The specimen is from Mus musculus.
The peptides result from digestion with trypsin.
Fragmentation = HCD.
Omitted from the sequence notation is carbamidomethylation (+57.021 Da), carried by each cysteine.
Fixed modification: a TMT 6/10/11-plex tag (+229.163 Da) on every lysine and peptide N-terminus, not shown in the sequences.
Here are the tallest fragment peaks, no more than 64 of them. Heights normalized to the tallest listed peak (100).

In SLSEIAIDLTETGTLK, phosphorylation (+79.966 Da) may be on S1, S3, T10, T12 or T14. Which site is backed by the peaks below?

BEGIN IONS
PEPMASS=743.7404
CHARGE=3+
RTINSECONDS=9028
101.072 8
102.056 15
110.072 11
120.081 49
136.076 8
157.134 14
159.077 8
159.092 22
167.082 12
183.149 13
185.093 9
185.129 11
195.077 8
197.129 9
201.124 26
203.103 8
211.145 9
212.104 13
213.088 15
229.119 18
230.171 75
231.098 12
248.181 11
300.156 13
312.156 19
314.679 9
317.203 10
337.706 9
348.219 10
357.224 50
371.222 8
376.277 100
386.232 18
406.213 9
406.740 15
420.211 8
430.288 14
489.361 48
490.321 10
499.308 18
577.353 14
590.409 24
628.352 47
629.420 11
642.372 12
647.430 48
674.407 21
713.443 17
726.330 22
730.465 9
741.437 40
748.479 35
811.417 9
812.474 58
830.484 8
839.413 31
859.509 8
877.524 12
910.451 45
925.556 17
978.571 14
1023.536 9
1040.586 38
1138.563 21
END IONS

Modification site S3, peptide SLS(ph)EIAIDLTETGTLK. A modification at S3 accounts for b1 at 317.203 and b2 at 430.288, whereas one at S1 does not. b4 at 726.330, b5 at 839.413 and b6 at 910.451 can be explained by S3 but not by T10. Compatible with y5 at 748.479, b5 at 839.413 and b6 at 910.451: S3. Not compatible: T12.

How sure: very high
Explained peaks:
| m/z | ion |
|---|---|
| 102.056 | E immonium |
| 157.134 | internal IA-CO |
| 159.077 | internal TG |
| 185.129 | internal IA |
| 201.124 | internal ID-CO |
| 203.103 | internal TE-CO |
| 213.088 | internal TE-H2O |
| 229.119 | internal ID |
| 230.171 | tag ion |
| 231.098 | internal TE |
| 300.156 | internal AID |
| 317.203 | b1 |
| 376.277 | y1 |
| 430.288 | b2 |
| 489.361 | y2 |
| 499.308 | b3-H3PO4 |
| 590.409 | y3 |
| 628.352 | b4-H3PO4 |
| 629.420 | y4-H2O |
| 647.430 | y4 |
| 726.330 | b4 |
| 730.465 | y5-H2O |
| 741.437 | b5-H3PO4 |
| 748.479 | y5 |
| 811.417 | a5 |
| 812.474 | b6-H3PO4 |
| 839.413 | b5 |
| 859.509 | y6-H2O |
| 877.524 | y6 |
| 910.451 | b6 |
| 925.556 | b7-H3PO4 |
| 978.571 | y7 |
| 1023.536 | b7 |
| 1040.586 | b8-H3PO4 |
| 1138.563 | b8 |